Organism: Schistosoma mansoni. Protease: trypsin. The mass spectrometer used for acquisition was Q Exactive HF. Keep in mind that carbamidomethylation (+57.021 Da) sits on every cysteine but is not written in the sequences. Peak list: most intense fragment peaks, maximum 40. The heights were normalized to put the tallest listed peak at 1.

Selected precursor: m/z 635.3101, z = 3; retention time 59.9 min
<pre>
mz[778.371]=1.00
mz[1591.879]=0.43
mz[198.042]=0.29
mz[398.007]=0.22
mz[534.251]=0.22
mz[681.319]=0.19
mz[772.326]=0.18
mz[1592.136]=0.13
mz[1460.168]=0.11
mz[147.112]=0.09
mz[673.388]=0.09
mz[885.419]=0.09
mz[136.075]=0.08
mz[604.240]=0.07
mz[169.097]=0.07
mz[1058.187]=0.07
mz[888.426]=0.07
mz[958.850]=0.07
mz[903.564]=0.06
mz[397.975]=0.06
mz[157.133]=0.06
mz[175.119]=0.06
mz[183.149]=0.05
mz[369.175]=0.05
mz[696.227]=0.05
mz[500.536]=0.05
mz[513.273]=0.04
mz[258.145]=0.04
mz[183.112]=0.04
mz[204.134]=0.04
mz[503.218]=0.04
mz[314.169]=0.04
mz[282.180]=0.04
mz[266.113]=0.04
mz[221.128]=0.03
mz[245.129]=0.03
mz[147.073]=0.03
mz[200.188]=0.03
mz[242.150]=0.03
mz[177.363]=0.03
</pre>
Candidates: {"SGGELCPAIIQPFGGGSEK": "90%"}
Molecular formula: C82H130N22O28S; Matched intensity: 48%; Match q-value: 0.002; Observed mass: 1902.908 Da; Residues whose order the peaks leave open: S1-C6, P7-A8, I10-Q11, G14-E18
Peaks accounted for:
- 778.371: y8
- 534.251: y6
- 681.319: y7
- 772.326: b8
- 147.112: y1
- 885.419: b9
- 604.240: b6
- 169.097: PA internal
- 888.426: y9-H2O
- 258.145: y2-H2O
- 282.180: PAI internal
- 245.129: PF internal
- 242.150: IQ internal